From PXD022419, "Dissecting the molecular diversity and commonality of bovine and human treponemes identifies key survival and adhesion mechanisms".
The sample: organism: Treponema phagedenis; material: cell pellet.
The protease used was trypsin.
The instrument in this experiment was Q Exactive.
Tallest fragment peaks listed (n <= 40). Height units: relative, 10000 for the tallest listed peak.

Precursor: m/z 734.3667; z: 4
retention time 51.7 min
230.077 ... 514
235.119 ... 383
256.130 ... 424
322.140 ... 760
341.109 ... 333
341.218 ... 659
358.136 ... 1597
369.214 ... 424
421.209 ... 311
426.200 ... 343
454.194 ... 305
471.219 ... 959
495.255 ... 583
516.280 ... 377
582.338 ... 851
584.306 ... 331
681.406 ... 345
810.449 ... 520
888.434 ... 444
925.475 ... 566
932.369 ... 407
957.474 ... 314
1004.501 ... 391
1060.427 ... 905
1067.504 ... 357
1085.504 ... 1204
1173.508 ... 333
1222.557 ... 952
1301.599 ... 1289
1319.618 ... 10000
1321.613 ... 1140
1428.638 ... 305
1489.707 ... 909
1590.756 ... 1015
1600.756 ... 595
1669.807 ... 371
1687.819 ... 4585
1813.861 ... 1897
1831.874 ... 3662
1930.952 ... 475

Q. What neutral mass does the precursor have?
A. The m/z less the proton mass (1.00728), all multiplied by 4, is 2933.438 Da.

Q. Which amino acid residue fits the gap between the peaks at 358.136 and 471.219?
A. The step is 113.083; leucine or isoleucine (L/I) has residue mass 113.084 and matches it.

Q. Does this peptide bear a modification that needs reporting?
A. Yes. Modification list: carbamidomethylation on C19.

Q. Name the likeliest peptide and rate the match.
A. DNQILVTGYVGSPTGLPHC[Carbamidomethyl]DEVGHQLK
ID confidence: confident, 99%
Other possibilities: nothing close

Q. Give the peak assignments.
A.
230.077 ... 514 [b2]
235.119 ... 383 [int(PH)]
256.130 ... 424 [int(PTG)]
322.140 ... 760 [int(TGY)]
341.109 ... 333 [b3-NH3]
341.218 ... 659 [unassigned]
358.136 ... 1597 [b3]
369.214 ... 424 [int(PTGL)]
421.209 ... 311 [int(VTGY)]
426.200 ... 343 [unassigned]
454.194 ... 305 [b4-NH3]
471.219 ... 959 [b4]
495.255 ... 583 [unassigned]
516.280 ... 377 [unassigned]
582.338 ... 851 [y5]
584.306 ... 331 [b5]
681.406 ... 345 [y6]
810.449 ... 520 [y7]
888.434 ... 444 [unassigned]
925.475 ... 566 [y8]
932.369 ... 407 [unassigned]
957.474 ... 314 [y18-NH3^2]
1004.501 ... 391 [b9]
1060.427 ... 905 [unassigned]
1067.504 ... 357 [y9-H2O]
1085.504 ... 1204 [y9]
1173.508 ... 333 [unassigned]
1222.557 ... 952 [y10]
1301.599 ... 1289 [y11-H2O]
1319.618 ... 10000 [y11]
1321.613 ... 1140 [unassigned]
1428.638 ... 305 [unassigned]
1489.707 ... 909 [y13]
1590.756 ... 1015 [y14]
1600.756 ... 595 [unassigned]
1669.807 ... 371 [y15-H2O]
1687.819 ... 4585 [y15]
1813.861 ... 1897 [y17-H2O]
1831.874 ... 3662 [y17]
1930.952 ... 475 [y18]

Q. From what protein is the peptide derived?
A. Cell division protein DedD (FUT82_00650, A0A0B7GUI1, Treponema phagedenis), residues 42 to 68.

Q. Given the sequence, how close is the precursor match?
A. The m/z calculates to 734.3658, so the error is +1.2 ppm.

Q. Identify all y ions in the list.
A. y5, y6, y7, y8, y9, y10, y11, y13, y14, y15, y17 and y18.

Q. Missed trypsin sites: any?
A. There are none.